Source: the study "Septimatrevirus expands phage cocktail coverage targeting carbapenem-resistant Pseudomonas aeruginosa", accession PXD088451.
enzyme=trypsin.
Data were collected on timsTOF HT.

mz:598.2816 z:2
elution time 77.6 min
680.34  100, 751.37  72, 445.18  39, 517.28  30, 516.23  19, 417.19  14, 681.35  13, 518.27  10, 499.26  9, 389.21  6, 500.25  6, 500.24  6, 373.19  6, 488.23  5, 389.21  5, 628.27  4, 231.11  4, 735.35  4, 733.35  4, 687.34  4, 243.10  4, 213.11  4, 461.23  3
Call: (-17.03)-QFWAYQVDR, probability 99%
Mods: cyclisation to pyroglutamate on the N-terminus
Chemical formula: C57H74N14O15
Error: +2.4 ppm
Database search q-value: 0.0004
Neutral mass: 1194.549 Da
Order not shown by the fragments: Q1-W3, V7-R9
Peaks accounted for:
* 389.21 = y3
* 517.28 = y4
* 680.34 = y5
* 751.37 = y6
* 445.18 = b3
* 516.23 = b4
* 499.26 = y4-H2O
* 500.24 = y4-NH3
* 733.35 = y6-H2O
* 231.11 = a2
* 417.19 = a3
* 488.23 = a4